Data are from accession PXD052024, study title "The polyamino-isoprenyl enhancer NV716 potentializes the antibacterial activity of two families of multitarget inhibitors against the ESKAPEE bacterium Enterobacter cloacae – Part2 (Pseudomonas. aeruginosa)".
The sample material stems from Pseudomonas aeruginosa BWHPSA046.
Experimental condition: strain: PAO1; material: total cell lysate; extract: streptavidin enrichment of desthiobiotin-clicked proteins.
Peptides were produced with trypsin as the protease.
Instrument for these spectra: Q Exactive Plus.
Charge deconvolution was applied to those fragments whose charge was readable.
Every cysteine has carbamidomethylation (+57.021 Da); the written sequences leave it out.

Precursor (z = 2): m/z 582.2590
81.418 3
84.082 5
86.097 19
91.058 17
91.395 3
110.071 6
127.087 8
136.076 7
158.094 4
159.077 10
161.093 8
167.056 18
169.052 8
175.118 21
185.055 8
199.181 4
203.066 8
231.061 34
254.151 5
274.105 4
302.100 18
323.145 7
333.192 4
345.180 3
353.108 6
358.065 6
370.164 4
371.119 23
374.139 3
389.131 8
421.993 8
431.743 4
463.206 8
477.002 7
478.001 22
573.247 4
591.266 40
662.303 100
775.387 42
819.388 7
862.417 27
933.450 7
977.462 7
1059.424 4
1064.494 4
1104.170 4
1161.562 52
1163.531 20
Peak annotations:
- 662.303: y5
- 775.387: y6
- 591.266: y4
- 231.061: b2
- 862.417: y7
- 371.119: b4-H2O
- 175.118: y1
- 86.097: immonium L/I
- 302.100: b3
- 159.077: int(AS)
- 463.206: y3
- 203.066: a2
- 389.131: b4
- 933.450: y8
- 323.145: y5-NH3²⁺
- 573.247: b6
- 158.094: y1-NH3
- 274.105: a3
Proposed sequence: DDASLAQQCR, probability 99%
Mods: only the fixed ones
Formula: C44H74N16O19S
Calculated monoisotopic mass: 1162.5037 Da
Precursor mass error: -0.2 ppm
Matched intensity: 59%
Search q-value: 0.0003
Species: Pseudomonas aeruginosa
Precursor neutral mass: 1162.503 Da
Order not shown by the fragments: Q8-C9